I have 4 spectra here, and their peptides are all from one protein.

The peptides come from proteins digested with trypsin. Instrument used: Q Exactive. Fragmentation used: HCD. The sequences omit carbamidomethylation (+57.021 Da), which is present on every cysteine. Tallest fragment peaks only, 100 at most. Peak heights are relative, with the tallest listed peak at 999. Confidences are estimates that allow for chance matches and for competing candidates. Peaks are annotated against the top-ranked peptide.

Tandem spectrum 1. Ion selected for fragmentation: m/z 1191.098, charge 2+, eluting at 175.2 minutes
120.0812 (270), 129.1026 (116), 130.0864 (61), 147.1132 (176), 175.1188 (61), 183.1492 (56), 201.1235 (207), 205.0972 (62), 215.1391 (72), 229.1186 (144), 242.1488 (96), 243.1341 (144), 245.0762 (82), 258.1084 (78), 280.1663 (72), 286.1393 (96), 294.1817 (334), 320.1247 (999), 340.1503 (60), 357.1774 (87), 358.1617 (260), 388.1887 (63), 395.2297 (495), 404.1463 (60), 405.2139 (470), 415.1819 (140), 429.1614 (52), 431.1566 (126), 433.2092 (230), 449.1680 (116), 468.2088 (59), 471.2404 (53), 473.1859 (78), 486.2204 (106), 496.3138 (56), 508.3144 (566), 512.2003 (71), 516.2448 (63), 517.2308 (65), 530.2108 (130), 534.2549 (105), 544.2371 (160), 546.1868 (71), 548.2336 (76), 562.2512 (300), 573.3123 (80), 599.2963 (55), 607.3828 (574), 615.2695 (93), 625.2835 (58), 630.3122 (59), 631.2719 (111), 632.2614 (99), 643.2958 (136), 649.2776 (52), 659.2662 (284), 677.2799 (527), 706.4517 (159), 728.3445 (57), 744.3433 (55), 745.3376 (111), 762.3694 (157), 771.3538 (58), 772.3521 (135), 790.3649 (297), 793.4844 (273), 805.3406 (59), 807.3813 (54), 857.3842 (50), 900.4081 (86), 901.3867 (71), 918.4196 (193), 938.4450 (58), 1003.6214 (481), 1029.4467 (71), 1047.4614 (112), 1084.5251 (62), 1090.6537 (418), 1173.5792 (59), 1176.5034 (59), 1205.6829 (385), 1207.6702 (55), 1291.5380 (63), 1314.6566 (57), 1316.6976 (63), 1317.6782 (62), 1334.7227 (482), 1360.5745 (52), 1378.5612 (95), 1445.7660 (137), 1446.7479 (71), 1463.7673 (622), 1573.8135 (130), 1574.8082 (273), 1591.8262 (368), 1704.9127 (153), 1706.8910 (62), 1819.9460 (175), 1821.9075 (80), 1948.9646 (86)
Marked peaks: 120.0812 -> immonium F | 129.1026 -> y1-H2O | 130.0864 -> y1-NH3 | 147.1132 -> y1 | 201.1235 -> internal LS | 205.0972 -> b2 | 215.1391 -> internal LT | 229.1186 -> internal DI | 242.1488 -> internal LQ | 243.1341 -> internal IE | 245.0762 -> internal ED | 258.1084 -> internal QE | 286.1393 -> internal GDI | 294.1817 -> y2 | 320.1247 -> b3 | 340.1503 -> internal DIE-H2O | 357.1774 -> internal DLQ | 358.1617 -> internal DIE | 395.2297 -> y3 | 405.2139 -> a4 | 415.1819 -> internal GDIE | 429.1614 -> internal EDSP | 433.2092 -> b4 | 473.1859 -> internal DIED | 486.2204 -> internal EDLQ | 496.3138 -> internal PLSVV | 508.3144 -> y4 | 534.2549 -> a5 | 544.2371 -> b5-H2O | 562.2512 -> b5 | 607.3828 -> y5 | 659.2662 -> b6-H2O | 677.2799 -> b6 | 706.4517 -> y6 | 762.3694 -> a7 | 772.3521 -> b7-H2O | 790.3649 -> b7 | 793.4844 -> y7 | 900.4081 -> b8-H2O | 918.4196 -> b8 | 1003.6214 -> y9 | 1029.4467 -> b9-H2O | 1047.4614 -> b9 | 1090.6537 -> y10 | 1176.5034 -> b10 | 1205.6829 -> y11 | 1291.5380 -> b11 | 1334.7227 -> y12 | 1378.5612 -> b12 | 1445.7660 -> y13-H2O | 1446.7479 -> y13-NH3 | 1463.7673 -> y13 | 1573.8135 -> y14-H2O | 1574.8082 -> y14-NH3 | 1591.8262 -> y14 | 1704.9127 -> y15 | 1819.9460 -> y16 | 1948.9646 -> y17
Proposed peptides:
1) FGDIEDLQEEDSPLSVVLTFK - 90%

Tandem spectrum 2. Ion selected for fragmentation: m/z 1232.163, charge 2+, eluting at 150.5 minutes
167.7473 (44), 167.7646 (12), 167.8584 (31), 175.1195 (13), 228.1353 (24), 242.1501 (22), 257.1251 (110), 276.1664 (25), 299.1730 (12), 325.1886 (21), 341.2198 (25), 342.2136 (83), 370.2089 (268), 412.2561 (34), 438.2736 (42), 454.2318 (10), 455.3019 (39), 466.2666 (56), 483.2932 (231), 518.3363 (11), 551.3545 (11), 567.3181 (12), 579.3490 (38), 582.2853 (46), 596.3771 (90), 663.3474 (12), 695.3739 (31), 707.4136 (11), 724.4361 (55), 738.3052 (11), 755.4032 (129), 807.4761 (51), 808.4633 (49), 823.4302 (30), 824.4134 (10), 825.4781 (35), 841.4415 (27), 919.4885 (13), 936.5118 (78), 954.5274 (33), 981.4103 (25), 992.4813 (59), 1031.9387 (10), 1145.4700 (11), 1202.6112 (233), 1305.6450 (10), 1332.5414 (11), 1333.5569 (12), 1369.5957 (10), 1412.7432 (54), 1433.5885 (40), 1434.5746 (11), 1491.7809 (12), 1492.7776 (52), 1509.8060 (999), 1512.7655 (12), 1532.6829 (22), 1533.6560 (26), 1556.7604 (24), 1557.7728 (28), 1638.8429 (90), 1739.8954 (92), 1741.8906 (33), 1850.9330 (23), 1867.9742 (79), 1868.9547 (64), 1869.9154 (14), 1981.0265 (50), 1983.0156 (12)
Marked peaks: 175.1195 -> y1 | 228.1353 -> internal NI | 242.1501 -> internal IQ | 257.1251 -> b3 | 276.1664 -> y2 | 299.1730 -> internal ANI | 341.2198 -> internal NII | 342.2136 -> a4 | 370.2089 -> b4 | 412.2561 -> internal ANII | 466.2666 -> b5-NH3 | 483.2932 -> b5 | 518.3363 -> internal PPIPI | 579.3490 -> b6-NH3 | 596.3771 -> b6 | 663.3474 -> y6 | 707.4136 -> b7-NH3 | 724.4361 -> b7 | 755.4032 -> y14^2+ | 807.4761 -> b8-H2O | 808.4633 -> b8-NH3 | 825.4781 -> b8 | 936.5118 -> b9-H2O | 954.5274 -> b9 | 992.4813 -> y9 | 1202.6112 -> y11 | 1412.7432 -> y13 | 1491.7809 -> y14-H2O | 1492.7776 -> y14-NH3 | 1509.8060 -> y14 | 1638.8429 -> y15 | 1739.8954 -> y16 | 1850.9330 -> y17-NH3 | 1867.9742 -> y17 | 1981.0265 -> y18
Proposed peptides:
1) AANIIIQTEPPIPITNNSSNVTR - 99%

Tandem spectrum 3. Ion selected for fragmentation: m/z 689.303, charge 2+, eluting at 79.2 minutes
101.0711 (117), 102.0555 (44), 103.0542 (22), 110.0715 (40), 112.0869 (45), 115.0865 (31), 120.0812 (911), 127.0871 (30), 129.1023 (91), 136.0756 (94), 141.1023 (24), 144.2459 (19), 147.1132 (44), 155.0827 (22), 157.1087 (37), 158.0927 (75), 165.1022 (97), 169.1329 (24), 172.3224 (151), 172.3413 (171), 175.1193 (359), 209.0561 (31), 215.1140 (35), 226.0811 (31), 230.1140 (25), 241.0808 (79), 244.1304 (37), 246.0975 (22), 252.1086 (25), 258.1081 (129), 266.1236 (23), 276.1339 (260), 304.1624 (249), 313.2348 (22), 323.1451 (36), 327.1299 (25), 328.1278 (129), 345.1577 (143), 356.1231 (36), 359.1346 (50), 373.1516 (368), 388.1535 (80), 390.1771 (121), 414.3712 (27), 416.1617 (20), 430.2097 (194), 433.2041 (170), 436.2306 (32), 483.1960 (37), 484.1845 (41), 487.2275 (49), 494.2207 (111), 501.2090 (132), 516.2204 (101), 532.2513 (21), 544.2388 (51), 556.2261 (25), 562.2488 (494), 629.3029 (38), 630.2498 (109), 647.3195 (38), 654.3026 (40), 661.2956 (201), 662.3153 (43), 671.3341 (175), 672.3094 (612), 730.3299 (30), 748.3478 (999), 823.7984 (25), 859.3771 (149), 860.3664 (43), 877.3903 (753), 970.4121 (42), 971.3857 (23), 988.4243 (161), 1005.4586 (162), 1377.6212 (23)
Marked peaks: 101.0711 -> immonium Q | 102.0555 -> immonium E | 112.0869 -> immonium R-NH3 | 120.0812 -> immonium F | 157.1087 -> y1-H2O | 158.0927 -> y1-NH3 | 175.1193 -> y1 | 209.0561 -> b2-NH3 | 226.0811 -> b2 | 230.1140 -> internal QE-CO | 258.1081 -> internal QE | 276.1339 -> internal FQ | 304.1624 -> y2 | 345.1577 -> a3 | 356.1231 -> b3-NH3 | 373.1516 -> b3 | 390.1771 -> internal NFQ | 433.2041 -> y3 | 483.1960 -> b4-H2O | 484.1845 -> b4-NH3 | 494.2207 -> y8-H2O^2+ | 501.2090 -> b4 | 544.2388 -> y4-H2O | 562.2488 -> y4 | 630.2498 -> b5 | 730.3299 -> y6-H2O | 748.3478 -> y6 | 859.3771 -> y7-H2O | 860.3664 -> y7-NH3 | 877.3903 -> y7 | 988.4243 -> y8-NH3 | 1005.4586 -> y8
Proposed peptides:
1) (pyro)-QNFQESVEEER - 99%

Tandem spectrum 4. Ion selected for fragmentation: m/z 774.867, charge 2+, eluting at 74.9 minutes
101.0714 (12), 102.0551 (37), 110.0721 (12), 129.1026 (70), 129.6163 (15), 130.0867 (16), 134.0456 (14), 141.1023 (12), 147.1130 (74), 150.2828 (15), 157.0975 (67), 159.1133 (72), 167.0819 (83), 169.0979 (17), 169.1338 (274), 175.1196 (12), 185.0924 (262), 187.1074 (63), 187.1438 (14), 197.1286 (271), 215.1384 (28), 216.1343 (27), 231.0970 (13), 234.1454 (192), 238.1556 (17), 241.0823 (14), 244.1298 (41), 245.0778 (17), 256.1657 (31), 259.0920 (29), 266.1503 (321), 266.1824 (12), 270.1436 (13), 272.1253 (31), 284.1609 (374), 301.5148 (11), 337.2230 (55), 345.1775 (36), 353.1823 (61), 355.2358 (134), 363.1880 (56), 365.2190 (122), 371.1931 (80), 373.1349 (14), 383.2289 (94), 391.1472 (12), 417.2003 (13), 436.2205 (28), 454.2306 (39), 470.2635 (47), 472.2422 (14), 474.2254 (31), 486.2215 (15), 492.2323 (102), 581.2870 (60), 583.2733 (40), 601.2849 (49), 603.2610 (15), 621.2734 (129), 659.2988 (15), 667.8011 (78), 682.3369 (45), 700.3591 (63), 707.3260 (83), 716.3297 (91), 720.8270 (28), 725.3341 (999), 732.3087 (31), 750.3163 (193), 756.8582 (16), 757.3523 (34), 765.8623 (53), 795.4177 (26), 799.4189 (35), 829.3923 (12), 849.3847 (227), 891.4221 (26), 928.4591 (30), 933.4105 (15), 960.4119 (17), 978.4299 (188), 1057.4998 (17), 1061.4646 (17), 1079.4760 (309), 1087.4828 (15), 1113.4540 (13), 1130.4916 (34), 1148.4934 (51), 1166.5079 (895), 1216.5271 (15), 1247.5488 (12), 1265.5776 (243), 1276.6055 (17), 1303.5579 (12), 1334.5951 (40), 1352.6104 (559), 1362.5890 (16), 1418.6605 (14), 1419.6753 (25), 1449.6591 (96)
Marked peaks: 102.0551 -> immonium E | 129.1026 -> y1-H2O | 130.0867 -> y1-NH3 | 147.1130 -> y1 | 157.0975 -> internal PS-CO | 159.1133 -> internal SV-CO | 167.0819 -> internal PS-H2O | 169.0979 -> internal SV-H2O | 169.1338 -> a2 | 185.0924 -> internal PS | 187.1074 -> internal SV | 197.1286 -> b2 | 216.1343 -> y2-H2O | 231.0970 -> internal TE | 234.1454 -> y2 | 241.0823 -> internal EE-H2O | 256.1657 -> a3 | 259.0920 -> internal EE | 266.1503 -> b3-H2O | 284.1609 -> b3 | 345.1775 -> y3-H2O | 355.2358 -> a4 | 363.1880 -> y3 | 365.2190 -> b4-H2O | 371.1931 -> internal PSVS | 383.2289 -> b4 | 417.2003 -> internal VSTE | 470.2635 -> b5 | 472.2422 -> internal PSVST | 492.2323 -> y4 | 601.2849 -> internal PSVSTE | 603.2610 -> y5-H2O | 621.2734 -> y5 | 667.8011 -> y12-H2O^2+ | 682.3369 -> b7-H2O | 700.3591 -> b7 | 716.3297 -> y13-H2O^2+ | 725.3341 -> y13^2+ | 732.3087 -> y6-H2O | 750.3163 -> y6 | 765.8623 -> precursor-H2O^2+ | 799.4189 -> b8 | 849.3847 -> y7 | 928.4591 -> b9 | 960.4119 -> y8-H2O | 978.4299 -> y8 | 1057.4998 -> b10 | 1061.4646 -> y9-H2O | 1079.4760 -> y9 | 1148.4934 -> y10-H2O | 1166.5079 -> y10 | 1265.5776 -> y11 | 1334.5951 -> y12-H2O | 1352.6104 -> y12 | 1449.6591 -> y13
Proposed peptides:
1) VPSVSTEVEEEESK - 99%

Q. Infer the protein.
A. RNA binding motif protein 27 (RBM27, F1NM59, Gallus gallus).

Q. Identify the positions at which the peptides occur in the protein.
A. QNFQESVEEER (106-116), AANIIIQTEPPIPITNNSSNVTR (461-483), FGDIEDLQEEDSPLSVVLTFK (914-934), VPSVSTEVEEEESK (963-976).

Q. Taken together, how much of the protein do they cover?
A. Coverage by residue: 69 of 1006 (7%).